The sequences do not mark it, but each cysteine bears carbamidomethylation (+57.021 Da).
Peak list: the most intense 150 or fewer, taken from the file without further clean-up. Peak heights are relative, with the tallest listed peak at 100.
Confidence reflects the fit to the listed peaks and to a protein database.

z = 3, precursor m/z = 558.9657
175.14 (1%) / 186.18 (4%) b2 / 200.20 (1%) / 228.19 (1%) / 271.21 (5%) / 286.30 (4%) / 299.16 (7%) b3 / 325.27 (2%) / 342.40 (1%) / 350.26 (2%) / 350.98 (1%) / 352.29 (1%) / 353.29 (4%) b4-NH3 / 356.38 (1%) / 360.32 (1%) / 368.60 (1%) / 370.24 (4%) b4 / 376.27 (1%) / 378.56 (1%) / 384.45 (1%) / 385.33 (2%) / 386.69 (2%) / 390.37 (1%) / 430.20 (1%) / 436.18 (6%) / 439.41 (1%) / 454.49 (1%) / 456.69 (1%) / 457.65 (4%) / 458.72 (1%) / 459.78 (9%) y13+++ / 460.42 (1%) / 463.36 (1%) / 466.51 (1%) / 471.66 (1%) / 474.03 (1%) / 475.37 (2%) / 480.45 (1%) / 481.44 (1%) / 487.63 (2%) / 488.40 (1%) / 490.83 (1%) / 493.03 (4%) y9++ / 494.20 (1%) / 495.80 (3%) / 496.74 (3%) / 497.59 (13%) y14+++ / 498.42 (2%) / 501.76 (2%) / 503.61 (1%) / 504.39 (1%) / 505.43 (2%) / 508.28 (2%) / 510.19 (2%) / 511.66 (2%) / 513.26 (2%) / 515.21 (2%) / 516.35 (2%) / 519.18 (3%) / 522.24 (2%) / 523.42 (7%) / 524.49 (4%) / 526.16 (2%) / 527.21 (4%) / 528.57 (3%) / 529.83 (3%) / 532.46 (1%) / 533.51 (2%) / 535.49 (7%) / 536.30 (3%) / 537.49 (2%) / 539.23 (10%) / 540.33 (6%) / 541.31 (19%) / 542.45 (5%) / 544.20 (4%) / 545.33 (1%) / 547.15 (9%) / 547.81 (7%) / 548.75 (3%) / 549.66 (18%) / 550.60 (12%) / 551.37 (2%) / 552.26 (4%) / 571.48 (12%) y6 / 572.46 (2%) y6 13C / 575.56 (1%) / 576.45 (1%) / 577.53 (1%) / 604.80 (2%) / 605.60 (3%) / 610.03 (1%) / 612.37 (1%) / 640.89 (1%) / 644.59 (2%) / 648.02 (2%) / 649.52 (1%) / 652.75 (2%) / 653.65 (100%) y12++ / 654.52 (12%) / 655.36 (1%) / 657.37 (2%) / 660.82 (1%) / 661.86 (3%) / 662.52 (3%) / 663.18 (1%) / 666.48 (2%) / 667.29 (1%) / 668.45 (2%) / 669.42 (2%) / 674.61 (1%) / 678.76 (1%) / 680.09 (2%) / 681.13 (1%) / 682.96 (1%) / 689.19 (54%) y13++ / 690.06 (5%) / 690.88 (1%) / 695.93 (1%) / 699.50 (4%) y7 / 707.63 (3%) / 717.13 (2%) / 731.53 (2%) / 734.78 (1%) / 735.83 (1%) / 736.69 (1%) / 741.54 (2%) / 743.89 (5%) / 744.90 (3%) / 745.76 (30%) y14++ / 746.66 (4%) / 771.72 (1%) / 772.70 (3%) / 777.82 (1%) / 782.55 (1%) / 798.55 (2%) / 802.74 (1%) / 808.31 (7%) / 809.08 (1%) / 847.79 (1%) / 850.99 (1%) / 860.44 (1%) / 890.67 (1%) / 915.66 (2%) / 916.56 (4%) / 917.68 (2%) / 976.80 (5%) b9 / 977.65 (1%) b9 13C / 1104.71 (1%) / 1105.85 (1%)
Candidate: ANLAPSHWVKPGAGNR
Posterior probability: 0.99
Molecular formula: C74H115N25O20 | Mass error: +0.1 ppm | Cleavages seen: 6 of 15 | Order not shown by the fragments: A1-N2, P5-H7, W8-V9, P11-R16

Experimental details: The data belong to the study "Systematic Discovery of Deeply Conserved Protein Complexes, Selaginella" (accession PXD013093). Derived from Selaginella moellendorffii. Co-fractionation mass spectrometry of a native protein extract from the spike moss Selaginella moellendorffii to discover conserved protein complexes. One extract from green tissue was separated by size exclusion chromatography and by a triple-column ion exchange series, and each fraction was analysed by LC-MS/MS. Digest: trypsin. Recorded on Orbitrap Fusion Lumos. Low-resolution MS/MS; allow 0.5 m/z on fragment masses.